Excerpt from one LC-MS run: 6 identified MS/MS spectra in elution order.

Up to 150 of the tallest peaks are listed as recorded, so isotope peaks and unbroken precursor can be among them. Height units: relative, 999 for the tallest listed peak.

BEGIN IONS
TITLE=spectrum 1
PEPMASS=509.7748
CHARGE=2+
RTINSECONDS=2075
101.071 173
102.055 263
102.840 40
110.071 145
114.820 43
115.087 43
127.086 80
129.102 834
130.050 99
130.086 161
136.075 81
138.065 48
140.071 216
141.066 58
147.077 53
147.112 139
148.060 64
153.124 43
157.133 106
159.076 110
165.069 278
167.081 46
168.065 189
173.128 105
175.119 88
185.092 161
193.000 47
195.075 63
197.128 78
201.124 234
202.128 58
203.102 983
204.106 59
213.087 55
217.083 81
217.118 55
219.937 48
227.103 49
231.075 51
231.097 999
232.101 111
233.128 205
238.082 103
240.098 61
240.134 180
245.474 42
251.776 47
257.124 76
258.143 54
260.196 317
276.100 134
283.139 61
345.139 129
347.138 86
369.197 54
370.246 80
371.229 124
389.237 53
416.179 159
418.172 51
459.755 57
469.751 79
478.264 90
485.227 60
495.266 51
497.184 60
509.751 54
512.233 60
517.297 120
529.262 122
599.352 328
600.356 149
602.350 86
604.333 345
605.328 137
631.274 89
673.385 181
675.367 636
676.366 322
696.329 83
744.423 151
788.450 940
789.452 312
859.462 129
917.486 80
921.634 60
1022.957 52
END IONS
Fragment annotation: 147.112 [y1] | 260.196 [y2] | 517.297 [y4] | 604.333 [y5] | 675.367 [y6] | 788.450 [y7] | 917.486 [y8] | 231.097 [b2] | 129.102 [y1-H2O] | 130.086 [y1-NH3] | 370.246 [y3-H2O] | 371.229 [y3-NH3] | 213.087 [b2-H2O] | 203.102 [a2] | 345.139 [int(SEQ)] | 416.179 [int(ASEQ)] | 101.071 [Q immonium] | 102.055 [E immonium] | 204.106 [a2 iso1] | 232.101 [b2 iso1] | 676.366 [y6 iso1] | 789.452 [y7 iso1]
Assignment: TELASEQIK
Assignment confidence: almost certain

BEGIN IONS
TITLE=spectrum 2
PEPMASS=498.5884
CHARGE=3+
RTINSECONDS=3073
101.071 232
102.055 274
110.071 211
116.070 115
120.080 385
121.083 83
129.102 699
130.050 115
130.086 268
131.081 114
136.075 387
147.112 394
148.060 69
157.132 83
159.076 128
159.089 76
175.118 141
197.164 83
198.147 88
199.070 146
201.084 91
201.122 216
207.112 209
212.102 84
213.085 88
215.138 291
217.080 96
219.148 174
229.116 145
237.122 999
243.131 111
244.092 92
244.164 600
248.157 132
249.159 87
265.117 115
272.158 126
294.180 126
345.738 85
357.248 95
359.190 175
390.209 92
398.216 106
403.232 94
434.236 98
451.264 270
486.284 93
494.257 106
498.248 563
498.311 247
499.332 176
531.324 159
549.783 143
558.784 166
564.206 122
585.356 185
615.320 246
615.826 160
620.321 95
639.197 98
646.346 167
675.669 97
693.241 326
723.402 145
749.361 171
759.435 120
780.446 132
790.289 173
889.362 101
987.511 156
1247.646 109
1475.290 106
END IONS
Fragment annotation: 175.118 [y1] | 403.232 [y3] | 531.324 [y4] | 646.346 [y5] | 759.435 [y6] | 987.511 [y8] | 494.257 [y8++] | 558.784 [y9++] | 615.320 [y10++] | 265.117 [b2] | 549.783 [y9-H2O++] | 237.122 [a2] | 102.055 [E immonium] | 136.075 [Y immonium] | 615.826 [y10++ iso1]
Assignment: TYIENNIDKIDR
Assignment confidence: highly likely

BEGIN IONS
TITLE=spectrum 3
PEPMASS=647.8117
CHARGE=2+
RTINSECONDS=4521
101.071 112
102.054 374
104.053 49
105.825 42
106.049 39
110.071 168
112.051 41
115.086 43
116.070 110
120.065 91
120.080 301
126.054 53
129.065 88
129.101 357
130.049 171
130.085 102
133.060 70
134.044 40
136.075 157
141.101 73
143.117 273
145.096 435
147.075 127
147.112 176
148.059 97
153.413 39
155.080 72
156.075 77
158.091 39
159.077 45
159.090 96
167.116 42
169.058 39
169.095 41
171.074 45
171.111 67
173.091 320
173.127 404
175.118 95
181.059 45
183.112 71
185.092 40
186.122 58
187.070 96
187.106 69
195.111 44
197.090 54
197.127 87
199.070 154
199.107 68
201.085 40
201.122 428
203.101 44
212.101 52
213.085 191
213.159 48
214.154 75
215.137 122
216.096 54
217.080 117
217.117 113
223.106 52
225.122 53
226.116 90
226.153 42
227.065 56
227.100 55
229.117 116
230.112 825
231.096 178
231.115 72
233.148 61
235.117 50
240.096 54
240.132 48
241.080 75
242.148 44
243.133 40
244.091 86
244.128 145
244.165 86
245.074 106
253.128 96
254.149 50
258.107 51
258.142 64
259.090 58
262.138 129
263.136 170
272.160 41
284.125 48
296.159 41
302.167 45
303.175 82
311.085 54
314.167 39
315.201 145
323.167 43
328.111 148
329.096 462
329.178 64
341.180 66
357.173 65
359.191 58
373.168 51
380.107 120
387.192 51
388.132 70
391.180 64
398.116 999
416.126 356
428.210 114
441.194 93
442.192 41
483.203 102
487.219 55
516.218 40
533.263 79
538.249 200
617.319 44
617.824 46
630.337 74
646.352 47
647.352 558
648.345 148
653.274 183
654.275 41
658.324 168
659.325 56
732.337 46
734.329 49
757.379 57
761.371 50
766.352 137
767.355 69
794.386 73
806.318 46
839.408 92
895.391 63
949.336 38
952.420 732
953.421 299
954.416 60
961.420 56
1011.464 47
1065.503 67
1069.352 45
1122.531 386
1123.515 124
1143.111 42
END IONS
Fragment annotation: 147.112 [y1] | 262.138 [y2] | 391.180 [y3] | 538.249 [y4] | 653.274 [y5] | 766.352 [y6] | 895.391 [y7] | 952.420 [y8] | 1065.503 [y9] | 1122.531 [y10] | 173.091 [b2] | 230.112 [b3] | 129.101 [y1-H2O] | 130.085 [y1-NH3] | 244.128 [y2-H2O] | 373.168 [y3-H2O] | 155.080 [b2-H2O] | 212.101 [b3-H2O] | 145.096 [a2] | 242.148 [int(AGI)] | 357.173 [int(GIGE)] | 102.054 [E immonium] | 120.080 [F immonium] | 231.115 [b3 iso1] | 654.275 [y5 iso1] | 767.355 [y6 iso1] | 953.421 [y8 iso1]
Assignment: TAGIGEIDFEDK
Assignment confidence: almost certain

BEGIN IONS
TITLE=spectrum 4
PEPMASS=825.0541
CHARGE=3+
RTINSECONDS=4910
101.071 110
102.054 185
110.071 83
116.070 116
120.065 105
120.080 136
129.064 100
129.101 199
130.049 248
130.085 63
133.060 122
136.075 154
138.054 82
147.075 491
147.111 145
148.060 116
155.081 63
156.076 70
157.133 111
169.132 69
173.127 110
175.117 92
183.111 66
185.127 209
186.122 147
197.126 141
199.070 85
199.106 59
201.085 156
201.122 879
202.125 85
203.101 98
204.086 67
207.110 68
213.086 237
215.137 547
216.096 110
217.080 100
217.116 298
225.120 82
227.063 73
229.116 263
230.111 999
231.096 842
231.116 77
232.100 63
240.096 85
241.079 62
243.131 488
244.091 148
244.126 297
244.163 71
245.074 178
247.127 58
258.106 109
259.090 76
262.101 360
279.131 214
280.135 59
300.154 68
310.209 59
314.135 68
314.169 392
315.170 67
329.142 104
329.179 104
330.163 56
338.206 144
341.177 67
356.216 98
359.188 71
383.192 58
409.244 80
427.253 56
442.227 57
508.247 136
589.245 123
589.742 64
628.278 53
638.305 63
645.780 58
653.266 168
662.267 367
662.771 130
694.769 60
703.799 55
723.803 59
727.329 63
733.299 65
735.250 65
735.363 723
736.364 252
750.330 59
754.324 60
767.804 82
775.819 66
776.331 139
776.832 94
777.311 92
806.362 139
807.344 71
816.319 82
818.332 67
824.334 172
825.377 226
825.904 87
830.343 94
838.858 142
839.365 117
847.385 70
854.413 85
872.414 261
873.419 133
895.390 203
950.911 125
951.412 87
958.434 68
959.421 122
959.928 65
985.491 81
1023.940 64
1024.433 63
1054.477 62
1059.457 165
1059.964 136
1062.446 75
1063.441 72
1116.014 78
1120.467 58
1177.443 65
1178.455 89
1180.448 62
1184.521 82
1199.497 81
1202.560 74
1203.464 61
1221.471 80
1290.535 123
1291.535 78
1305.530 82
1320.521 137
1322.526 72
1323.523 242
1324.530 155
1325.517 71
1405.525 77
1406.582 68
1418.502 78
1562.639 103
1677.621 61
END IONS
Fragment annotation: 147.111 [y1] | 638.305 [y5] | 735.363 [y6] | 872.414 [y7] | 985.491 [y8] | 1562.639 [y13] | 838.858 [y14++] | 895.390 [y15++] | 959.421 [y16++] | 1023.940 [y17++] | 1059.457 [y18++] | 1116.014 [y19++] | 243.131 [b2] | 356.216 [b3] | 427.253 [b4] | 129.101 [y1-H2O] | 130.085 [y1-NH3] | 359.188 [y6-H2O++] | 854.413 [y7-H2O] | 830.343 [y14-NH3++] | 950.911 [y16-NH3++] | 225.120 [b2-H2O] | 338.206 [b3-H2O] | 409.244 [b4-H2O] | 102.054 [a1] | 215.137 [a2] | 314.169 [int(IAE)] | 329.142 [int(AEQ)] | 330.163 [int(SEI)] | 442.227 [int(IAEQ)] | 101.071 [Q immonium] | 110.071 [H immonium] | 120.080 [F immonium] | 315.170 [int(IAE) iso1] | 736.364 [y6 iso1] | 839.365 [y14++ iso1] | 873.419 [y7 iso1] | 951.412 [y16-NH3++ iso1] | 959.928 [y16++ iso1] | 1024.433 [y17++ iso1] | 1059.964 [y18++ iso1]
Assignment: EIIAEQLNCEESEIHPETNFK
Assignment confidence: highly likely

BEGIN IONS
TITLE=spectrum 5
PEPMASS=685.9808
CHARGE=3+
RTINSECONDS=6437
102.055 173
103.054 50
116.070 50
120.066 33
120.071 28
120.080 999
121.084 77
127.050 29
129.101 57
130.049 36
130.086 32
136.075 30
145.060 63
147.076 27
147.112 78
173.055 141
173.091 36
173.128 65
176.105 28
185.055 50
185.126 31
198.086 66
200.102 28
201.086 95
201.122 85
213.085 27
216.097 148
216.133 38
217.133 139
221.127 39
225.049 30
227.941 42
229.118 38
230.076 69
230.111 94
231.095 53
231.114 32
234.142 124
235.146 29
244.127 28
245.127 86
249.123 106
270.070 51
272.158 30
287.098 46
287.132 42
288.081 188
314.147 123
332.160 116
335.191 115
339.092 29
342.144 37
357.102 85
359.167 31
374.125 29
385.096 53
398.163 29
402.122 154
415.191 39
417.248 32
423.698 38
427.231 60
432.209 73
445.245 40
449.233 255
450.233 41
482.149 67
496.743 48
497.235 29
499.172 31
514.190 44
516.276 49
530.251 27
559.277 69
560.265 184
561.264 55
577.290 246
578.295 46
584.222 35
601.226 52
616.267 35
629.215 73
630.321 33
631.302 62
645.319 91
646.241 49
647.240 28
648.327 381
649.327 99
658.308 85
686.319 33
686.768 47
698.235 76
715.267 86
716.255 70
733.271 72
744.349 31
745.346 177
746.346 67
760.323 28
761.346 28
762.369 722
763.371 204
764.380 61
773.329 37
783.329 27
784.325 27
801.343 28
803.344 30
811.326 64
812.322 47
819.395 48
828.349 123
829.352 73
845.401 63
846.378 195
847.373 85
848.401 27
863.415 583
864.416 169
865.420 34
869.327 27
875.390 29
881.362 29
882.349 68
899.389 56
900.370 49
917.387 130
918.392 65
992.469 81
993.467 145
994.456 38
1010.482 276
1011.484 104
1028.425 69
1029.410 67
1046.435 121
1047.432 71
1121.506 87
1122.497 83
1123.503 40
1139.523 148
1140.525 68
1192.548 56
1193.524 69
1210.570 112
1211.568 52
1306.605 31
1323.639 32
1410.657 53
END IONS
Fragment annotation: 147.112 [y1] | 234.142 [y2] | 335.191 [y3] | 449.233 [y4] | 577.290 [y5] | 648.327 [y6] | 762.369 [y7] | 863.415 [y8] | 432.209 [y8++] | 1010.482 [y9] | 1139.523 [y10] | 1210.570 [y11] | 1323.639 [y12] | 1410.657 [y13] | 173.055 [b2] | 288.081 [b3] | 402.122 [b4] | 499.172 [b5] | 646.241 [b6] | 733.271 [b7] | 917.387 [b9] | 1046.435 [b10] | 129.101 [y1-H2O] | 130.086 [y1-NH3] | 216.133 [y2-H2O] | 559.277 [y5-H2O] | 560.265 [y5-NH3] | 630.321 [y6-H2O] | 631.302 [y6-NH3] | 744.349 [y7-H2O] | 745.346 [y7-NH3] | 845.401 [y8-H2O] | 846.378 [y8-NH3] | 423.698 [y8-NH3++] | 992.469 [y9-H2O] | 993.467 [y9-NH3] | 496.743 [y9-H2O++] | 497.235 [y9-NH3++] | 1121.506 [y10-H2O] | 1192.548 [y11-H2O] | 1306.605 [y12-NH3] | 819.395 [y15-NH3++] | 270.070 [b3-H2O] | 385.096 [b4-NH3] | 482.149 [b5-NH3] | 629.215 [b6-NH3] | 715.267 [b7-H2O] | 716.255 [b7-NH3] | 828.349 [b8-H2O] | 899.389 [b9-H2O] | 900.370 [b9-NH3] | 1028.425 [b10-H2O] | 1029.410 [b10-NH3] | 145.060 [a2] | 374.125 [a4] | 173.091 [int(AE-CO)] | 173.128 [int(SL-CO)] | 185.126 [int(LA)] | 198.086 [int(TN-H2O)] | 200.102 [int(AQ)] | 201.086 [int(AE)] | 201.122 [int(SL)] | 216.097 [int(TN)] | 217.133 [int(PF-CO)] | 221.127 [int(FT-CO)] | 230.076 [int(DN)] | 245.127 [int(PF)] | 249.123 [int(FT)] | 272.158 [int(SLA)] | 287.098 [int(GDN)] | 287.132 [int(TNA)] | 314.147 [int(PFS-H2O)] | 332.160 [int(PFS)] | 359.167 [int(NPF)] | 415.191 [int(TNAQ)] | 445.245 [int(PFSL)] | 516.276 [int(PFSLA)] | 645.319 [int(PFSLAE)] | 102.055 [E immonium] | 120.080 [F immonium] | 121.084 [F immonium iso1] | 235.146 [y2 iso1] | 450.233 [y4 iso1] | 561.264 [y5-NH3 iso1] | 578.295 [y5 iso1] | 647.240 [b6 iso1] | 649.327 [y6 iso1] | 746.346 [y7-NH3 iso1] | 763.371 [y7 iso1] | 764.380 [y7 iso2] | 829.352 [b8-H2O iso1] | 864.416 [y8 iso1] | 865.420 [y8 iso2] | 918.392 [b9 iso1] | 1011.484 [y9 iso1] | 1047.432 [b10 iso1] | 1140.525 [y10 iso1] | 1211.568 [y11 iso1]
Assignment: DGDNPFSLAEFTNAQNTSK
Assignment confidence: almost certain

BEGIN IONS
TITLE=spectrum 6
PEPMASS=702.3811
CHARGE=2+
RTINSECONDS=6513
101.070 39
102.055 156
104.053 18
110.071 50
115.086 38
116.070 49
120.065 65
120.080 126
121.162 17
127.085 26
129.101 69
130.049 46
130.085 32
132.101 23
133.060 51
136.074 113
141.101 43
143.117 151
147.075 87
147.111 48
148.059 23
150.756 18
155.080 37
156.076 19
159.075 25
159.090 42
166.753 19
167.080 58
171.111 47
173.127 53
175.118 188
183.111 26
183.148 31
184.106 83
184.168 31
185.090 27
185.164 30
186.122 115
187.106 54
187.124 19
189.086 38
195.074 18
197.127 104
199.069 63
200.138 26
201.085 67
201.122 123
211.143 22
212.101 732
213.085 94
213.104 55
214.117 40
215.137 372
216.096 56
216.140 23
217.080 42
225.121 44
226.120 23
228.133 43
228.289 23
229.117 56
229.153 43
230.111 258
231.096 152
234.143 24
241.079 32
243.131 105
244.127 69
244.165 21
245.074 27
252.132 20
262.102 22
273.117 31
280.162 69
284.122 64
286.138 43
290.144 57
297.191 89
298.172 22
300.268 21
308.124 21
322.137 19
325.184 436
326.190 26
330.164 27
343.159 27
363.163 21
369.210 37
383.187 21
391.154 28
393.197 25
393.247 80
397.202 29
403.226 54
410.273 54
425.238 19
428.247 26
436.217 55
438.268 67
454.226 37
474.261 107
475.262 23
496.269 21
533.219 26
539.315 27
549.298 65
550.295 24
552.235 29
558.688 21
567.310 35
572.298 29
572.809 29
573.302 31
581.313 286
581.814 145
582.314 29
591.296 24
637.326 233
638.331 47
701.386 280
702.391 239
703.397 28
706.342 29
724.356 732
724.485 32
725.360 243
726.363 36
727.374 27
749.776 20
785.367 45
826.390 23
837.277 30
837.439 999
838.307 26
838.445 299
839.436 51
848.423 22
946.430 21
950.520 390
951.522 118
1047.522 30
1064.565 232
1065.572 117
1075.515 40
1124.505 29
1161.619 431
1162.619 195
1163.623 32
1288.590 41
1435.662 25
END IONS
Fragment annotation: 175.118 [y1] | 290.144 [y2] | 403.226 [y3] | 474.261 [y4] | 637.326 [y5] | 724.356 [y6] | 837.439 [y7] | 950.520 [y8] | 1064.565 [y9] | 1161.619 [y10] | 581.313 [y10++] | 243.131 [b2] | 454.226 [b4] | 567.310 [b5] | 273.117 [y2-NH3] | 706.342 [y6-H2O] | 225.121 [b2-H2O] | 436.217 [b4-H2O] | 549.298 [b5-H2O] | 102.055 [a1] | 215.137 [a2] | 539.315 [a5] | 173.127 [int(LS-CO)] | 183.111 [int(LS-H2O)] | 183.148 [int(LP-CO)] | 184.106 [int(PN-CO)] | 200.138 [int(NI-CO)] | 201.122 [int(LS)] | 211.143 [int(LP)] | 212.101 [int(PN)] | 228.133 [int(NI)] | 229.117 [int(ID)] | 322.137 [int(SYA)] | 325.184 [int(LPN)] | 428.247 [int(NILS)] | 438.268 [int(LPNI)] | 136.074 [Y immonium] | 213.104 [int(PN) iso1] | 216.140 [a2 iso1] | 326.190 [int(LPN) iso1] | 475.262 [y4 iso1] | 581.814 [y10++ iso1] | 582.314 [y10++ iso2] | 638.331 [y5 iso1] | 725.360 [y6 iso1] | 726.363 [y6 iso2] | 838.445 [y7 iso1] | 951.522 [y8 iso1] | 1065.572 [y9 iso1] | 1162.619 [y10 iso1] | 1163.623 [y10 iso2]
Assignment: ELPNILSYAIDR
Assignment confidence: almost certain

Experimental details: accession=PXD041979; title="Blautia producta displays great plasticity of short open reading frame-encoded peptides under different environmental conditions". Sample: Blautia producta ATCC 27340 = DSM 2950. These conditions combined YCFA or BHI medium, different pH values and supplements (yeast extract, short-chain fatty acids or LPS). Full proteomes and low-molecular-weight fractions (after acidic or basic depletion of large proteins) were analysed by bottom-up proteomics, and two conditions were also analysed by top-down proteomics. Sample conditions: strain: DSM 2950; genome: CP039126; material: cells; time: exponential phase; medium: YCFA; extract: low-molecular-weight fraction, basic depletion (ACN/TEAB). Cleavage enzyme: trypsin. Frag. method: HCD.